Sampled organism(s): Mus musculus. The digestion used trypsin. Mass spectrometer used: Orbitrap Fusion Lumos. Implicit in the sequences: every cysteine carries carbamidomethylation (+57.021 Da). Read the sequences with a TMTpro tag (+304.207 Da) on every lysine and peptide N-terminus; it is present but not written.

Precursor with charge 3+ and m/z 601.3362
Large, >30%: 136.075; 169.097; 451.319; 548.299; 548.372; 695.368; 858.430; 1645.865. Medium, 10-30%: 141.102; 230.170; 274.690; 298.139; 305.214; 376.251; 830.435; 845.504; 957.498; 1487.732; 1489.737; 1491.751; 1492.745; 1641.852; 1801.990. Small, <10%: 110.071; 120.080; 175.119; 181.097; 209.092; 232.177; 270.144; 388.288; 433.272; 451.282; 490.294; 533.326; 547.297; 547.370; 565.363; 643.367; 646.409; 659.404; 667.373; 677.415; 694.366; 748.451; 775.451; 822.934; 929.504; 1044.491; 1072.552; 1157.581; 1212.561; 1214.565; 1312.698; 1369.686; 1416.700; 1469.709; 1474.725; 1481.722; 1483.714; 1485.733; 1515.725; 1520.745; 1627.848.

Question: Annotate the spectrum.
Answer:
  451.319 y1
  548.372 y2
  274.690 y2 2+
  677.415 y3
  748.451 y4
  845.504 y5
  376.251 b1
  433.272 b2
  548.299 b3
  695.368 b4
  858.430 b5
  957.498 b6
  659.404 y3-H2O
  667.373 a4
  830.435 a5
  929.504 a6
  1801.990 p
  141.102 int(PA-CO)
  169.097 int(PA)
  298.139 int(PAE)
  120.080 imm. F
  136.075 imm. Y
  305.214 intact tag

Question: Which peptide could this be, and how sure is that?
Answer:
1. AGN[+0.9840]FYVPAEPK (very strong)

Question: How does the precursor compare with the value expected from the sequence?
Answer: Calculated m/z: 601.3375; error: -2.2 ppm.

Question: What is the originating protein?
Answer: Large ribosomal subunit protein uL30 (Rpl7, P14148), residues 100 to 110.